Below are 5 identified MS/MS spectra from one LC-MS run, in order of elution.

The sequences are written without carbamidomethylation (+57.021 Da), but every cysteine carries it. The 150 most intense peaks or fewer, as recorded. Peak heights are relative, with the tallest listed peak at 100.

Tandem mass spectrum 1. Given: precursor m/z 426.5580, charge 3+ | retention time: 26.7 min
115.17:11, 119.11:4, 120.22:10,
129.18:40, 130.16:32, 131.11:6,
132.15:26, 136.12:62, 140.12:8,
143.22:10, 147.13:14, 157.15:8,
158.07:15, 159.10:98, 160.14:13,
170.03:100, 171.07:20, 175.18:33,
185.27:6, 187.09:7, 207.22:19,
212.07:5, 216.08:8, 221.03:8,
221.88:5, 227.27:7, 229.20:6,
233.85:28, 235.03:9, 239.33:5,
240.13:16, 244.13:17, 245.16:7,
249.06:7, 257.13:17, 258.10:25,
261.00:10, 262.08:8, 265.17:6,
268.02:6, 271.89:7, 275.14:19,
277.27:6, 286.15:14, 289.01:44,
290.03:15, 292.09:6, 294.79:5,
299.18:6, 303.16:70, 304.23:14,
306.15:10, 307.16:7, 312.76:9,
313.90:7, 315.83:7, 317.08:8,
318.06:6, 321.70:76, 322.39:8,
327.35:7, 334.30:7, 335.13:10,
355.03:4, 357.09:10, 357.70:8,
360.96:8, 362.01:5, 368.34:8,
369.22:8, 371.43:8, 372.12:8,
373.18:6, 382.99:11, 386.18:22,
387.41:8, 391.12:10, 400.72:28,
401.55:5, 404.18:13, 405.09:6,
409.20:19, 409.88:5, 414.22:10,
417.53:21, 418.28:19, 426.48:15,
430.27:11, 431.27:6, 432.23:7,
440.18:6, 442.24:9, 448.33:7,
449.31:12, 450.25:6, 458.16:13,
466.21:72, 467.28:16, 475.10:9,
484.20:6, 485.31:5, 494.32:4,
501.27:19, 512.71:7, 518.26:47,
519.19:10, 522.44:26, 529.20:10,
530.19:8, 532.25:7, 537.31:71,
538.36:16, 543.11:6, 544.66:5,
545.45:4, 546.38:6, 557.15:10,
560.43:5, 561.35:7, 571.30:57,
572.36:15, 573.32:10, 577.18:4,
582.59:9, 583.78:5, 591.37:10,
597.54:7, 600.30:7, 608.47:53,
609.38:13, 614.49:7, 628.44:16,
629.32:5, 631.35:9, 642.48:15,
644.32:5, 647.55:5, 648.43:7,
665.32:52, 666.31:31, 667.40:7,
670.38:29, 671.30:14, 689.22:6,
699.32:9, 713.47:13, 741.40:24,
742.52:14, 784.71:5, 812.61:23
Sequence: LGRDEVAAYGAR
How sure: 0.99
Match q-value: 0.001
Ion assignments:
136.12	immonium Y
157.15	y1-H2O
175.18	y1
286.15	y3-NH3 or b5^2
303.16	y3
371.43	b7^2
442.24	b4
466.21	y4
467.28	y4 isotope
537.31	y5
538.36	y5 isotope
571.30	b5
572.36	b5 isotope
608.47	y6
609.38	y6 isotope
670.38	b6
671.30	b6 isotope
741.40	b7
742.52	b7 isotope

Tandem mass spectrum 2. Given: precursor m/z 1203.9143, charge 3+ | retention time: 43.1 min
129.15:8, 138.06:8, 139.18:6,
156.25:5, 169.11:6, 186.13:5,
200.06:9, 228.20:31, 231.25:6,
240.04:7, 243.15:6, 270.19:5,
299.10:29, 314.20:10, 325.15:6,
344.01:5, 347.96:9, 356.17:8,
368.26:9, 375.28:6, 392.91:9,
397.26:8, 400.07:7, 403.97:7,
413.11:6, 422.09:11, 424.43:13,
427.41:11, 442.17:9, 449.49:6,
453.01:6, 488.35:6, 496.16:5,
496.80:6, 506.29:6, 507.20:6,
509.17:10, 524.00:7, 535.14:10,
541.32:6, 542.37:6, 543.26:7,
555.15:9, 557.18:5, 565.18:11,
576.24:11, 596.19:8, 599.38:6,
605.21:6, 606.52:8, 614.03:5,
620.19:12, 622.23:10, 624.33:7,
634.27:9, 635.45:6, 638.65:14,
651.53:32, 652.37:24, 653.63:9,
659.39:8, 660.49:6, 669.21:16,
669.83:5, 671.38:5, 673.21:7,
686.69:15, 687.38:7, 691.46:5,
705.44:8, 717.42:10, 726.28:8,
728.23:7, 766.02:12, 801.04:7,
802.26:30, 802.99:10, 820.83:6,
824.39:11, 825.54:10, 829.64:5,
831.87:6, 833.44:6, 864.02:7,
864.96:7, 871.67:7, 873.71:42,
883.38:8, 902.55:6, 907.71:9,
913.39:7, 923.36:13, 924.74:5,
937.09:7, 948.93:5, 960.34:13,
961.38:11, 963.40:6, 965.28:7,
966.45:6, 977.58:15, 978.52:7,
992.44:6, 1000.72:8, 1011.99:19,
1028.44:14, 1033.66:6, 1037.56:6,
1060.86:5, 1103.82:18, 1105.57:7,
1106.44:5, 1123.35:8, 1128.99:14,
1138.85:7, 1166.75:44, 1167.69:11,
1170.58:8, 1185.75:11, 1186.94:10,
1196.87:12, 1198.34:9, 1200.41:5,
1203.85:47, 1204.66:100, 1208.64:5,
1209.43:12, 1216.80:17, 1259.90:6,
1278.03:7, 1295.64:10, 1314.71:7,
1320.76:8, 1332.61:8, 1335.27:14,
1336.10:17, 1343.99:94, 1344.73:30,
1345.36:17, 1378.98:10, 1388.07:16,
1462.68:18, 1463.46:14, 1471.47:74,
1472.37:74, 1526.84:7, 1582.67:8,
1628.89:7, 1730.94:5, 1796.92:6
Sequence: NLAGGQQPASPGTVGAMNNVGAGQGVGNKPGSDQTSSAK
How sure: 0.90
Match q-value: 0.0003
Taxon: Methylorubrum extorquens
Ion assignments:
129.15	y1-H2O
200.06	a2 or y2-H2O
228.20	b2
299.10	b3
356.17	b4
375.28	y4-NH3
541.32	b6
669.21	b7
873.71	y19^2
883.38	b19^2
923.36	y20^2
977.58	y10
978.52	y10 isotope
1105.57	y11
1106.44	y11 isotope
1166.75	y25^2
1198.34	prec-H2O^3
1343.99	y29^2
1471.47	y32^2

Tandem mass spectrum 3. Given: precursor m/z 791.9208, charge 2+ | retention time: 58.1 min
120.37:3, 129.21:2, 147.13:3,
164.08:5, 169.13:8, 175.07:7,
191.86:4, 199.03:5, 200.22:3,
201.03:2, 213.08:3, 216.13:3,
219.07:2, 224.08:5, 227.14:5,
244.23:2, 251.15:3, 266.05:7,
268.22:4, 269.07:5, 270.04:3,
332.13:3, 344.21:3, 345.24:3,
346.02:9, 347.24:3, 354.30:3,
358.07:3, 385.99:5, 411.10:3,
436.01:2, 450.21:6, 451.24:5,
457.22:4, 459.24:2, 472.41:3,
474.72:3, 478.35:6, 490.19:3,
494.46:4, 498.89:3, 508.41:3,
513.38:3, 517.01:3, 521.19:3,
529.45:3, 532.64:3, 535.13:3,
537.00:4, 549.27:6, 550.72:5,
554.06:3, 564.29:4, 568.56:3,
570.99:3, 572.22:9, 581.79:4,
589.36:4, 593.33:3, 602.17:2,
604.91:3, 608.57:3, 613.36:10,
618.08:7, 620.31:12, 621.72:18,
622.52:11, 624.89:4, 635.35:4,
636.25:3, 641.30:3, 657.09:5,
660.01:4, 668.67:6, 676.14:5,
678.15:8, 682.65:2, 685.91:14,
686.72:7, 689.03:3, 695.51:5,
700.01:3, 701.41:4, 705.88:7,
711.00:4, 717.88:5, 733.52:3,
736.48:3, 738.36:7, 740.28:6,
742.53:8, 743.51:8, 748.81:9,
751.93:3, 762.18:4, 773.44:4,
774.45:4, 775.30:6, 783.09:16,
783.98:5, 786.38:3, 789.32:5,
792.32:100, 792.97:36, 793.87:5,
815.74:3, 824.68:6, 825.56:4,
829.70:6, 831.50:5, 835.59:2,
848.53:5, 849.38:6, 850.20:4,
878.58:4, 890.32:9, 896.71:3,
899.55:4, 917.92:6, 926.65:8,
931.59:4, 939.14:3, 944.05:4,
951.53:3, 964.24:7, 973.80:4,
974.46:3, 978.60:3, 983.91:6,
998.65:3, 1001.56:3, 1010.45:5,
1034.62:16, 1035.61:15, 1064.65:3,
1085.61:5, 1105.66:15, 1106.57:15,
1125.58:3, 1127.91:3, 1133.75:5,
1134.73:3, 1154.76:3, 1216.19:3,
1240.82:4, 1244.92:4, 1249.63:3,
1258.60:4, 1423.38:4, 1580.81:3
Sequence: VLGAHAGELDGIAGFR
How sure: 0.99
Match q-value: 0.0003
Taxon: Methylorubrum extorquens
Ion assignments:
175.07	y1
213.08	b2
450.21	y4
478.35	b5
549.27	b6
620.31	y6
685.91	y14^2
742.53	y15^2
783.09	prec-H2O^2
848.53	y8
1034.62	y10
1105.66	y11
1133.75	b12
1134.73	b12 isotope

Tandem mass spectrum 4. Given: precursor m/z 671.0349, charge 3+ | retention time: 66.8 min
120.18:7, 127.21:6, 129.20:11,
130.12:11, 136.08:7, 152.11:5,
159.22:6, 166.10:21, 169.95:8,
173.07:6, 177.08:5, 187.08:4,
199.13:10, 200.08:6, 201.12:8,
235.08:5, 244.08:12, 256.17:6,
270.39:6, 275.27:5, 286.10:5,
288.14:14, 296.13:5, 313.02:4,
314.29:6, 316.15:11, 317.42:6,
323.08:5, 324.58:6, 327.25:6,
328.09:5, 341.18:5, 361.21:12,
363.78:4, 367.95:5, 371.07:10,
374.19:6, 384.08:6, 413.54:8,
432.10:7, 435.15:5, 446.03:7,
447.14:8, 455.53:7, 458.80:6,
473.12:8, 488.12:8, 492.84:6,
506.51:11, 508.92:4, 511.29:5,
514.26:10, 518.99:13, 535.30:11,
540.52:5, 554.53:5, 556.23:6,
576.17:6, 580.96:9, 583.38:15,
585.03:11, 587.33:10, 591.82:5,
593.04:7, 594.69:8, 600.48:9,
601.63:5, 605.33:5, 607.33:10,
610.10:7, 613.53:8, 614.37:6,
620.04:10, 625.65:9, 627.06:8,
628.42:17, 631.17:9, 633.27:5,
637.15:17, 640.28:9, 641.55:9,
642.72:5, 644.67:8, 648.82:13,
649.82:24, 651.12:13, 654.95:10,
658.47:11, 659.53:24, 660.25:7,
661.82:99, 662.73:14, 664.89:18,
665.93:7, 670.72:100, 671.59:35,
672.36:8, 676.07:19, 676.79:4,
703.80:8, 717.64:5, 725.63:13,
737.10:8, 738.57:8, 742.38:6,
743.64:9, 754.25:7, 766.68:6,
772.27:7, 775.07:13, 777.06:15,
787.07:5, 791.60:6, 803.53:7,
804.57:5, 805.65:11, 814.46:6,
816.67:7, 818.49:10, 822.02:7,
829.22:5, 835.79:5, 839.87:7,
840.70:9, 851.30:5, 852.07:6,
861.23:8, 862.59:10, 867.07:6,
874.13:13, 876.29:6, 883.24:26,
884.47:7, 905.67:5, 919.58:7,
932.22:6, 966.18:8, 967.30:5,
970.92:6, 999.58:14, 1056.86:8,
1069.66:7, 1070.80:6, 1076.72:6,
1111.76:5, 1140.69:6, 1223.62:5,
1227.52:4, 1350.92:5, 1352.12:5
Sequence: VM(ox)SEVVPAAIEKLPQDLR
How sure: 0.98
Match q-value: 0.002
Taxon: Methylorubrum extorquens
Ion assignments:
288.14	y2
316.15	b3-H2O
514.26	y4-NH3
628.42	y5
676.07	y12^2
725.63	y13^2
775.07	y14^2
862.59	b16^2
883.24	y16^2
1111.76	y9
1350.92	y12
1352.12	y12 isotope

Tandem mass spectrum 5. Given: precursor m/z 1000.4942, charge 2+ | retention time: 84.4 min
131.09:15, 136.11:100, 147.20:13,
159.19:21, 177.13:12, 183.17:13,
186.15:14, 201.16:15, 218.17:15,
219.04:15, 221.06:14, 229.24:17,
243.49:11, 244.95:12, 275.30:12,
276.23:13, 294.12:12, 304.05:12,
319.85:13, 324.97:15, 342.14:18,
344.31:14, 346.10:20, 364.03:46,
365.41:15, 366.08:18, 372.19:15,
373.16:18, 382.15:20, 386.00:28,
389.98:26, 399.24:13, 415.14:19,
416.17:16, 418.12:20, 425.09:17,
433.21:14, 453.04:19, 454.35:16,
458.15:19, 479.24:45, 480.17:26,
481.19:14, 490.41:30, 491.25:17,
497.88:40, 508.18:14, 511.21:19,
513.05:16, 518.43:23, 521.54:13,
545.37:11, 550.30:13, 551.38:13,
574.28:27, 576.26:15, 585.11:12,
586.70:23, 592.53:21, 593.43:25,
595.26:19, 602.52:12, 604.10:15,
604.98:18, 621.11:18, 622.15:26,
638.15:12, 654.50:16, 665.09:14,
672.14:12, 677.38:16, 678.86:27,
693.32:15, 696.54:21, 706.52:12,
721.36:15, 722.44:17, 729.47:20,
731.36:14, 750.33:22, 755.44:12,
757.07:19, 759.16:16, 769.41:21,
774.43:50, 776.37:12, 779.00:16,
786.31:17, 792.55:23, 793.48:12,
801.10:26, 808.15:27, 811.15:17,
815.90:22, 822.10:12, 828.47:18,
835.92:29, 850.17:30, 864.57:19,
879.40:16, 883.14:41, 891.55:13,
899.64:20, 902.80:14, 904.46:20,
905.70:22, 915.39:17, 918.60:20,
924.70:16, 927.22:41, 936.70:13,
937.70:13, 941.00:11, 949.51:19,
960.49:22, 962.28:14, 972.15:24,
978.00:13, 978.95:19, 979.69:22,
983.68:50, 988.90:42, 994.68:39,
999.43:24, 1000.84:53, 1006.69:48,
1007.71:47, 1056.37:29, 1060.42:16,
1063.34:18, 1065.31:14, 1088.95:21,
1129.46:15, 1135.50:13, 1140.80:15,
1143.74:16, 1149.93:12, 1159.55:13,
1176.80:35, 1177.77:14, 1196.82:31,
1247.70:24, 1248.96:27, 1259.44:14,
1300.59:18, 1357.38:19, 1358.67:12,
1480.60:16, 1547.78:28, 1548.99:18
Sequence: MSYAGGGEAGITLAEIGFGAK
How sure: 0.99
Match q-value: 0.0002
Ion assignments:
136.11	immonium Y
147.20	y1
201.16	b2-H2O or y2-NH3
218.17	y2
219.04	b2
275.30	y3
382.15	b3
479.24	y5
592.53	y6
721.36	y7
774.43	y17^2 or y8-H2O
792.55	y8
793.48	y8 isotope
905.70	y9
994.68	b11
1006.69	y10
1176.80	y12
1177.77	y12 isotope
1247.70	y13
1547.78	y17

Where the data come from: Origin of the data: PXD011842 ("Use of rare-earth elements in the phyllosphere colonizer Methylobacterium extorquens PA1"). Sample: Methylorubrum extorquens PA1. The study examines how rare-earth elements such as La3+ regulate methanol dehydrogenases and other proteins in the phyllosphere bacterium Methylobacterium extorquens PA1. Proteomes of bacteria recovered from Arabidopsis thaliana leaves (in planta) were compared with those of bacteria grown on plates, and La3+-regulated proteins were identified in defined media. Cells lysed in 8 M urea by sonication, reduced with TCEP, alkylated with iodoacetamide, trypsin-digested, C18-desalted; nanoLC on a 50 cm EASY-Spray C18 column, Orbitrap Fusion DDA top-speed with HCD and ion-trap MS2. Sample details: strain: PA1; material: bacterial cells; setting: in planta (Arabidopsis thaliana phyllosphere). The enzyme used for digestion was trypsin. Acquisition details: instrument Orbitrap Fusion, fragmentation HCD. Fragment m/z values are accurate only to about 0.5.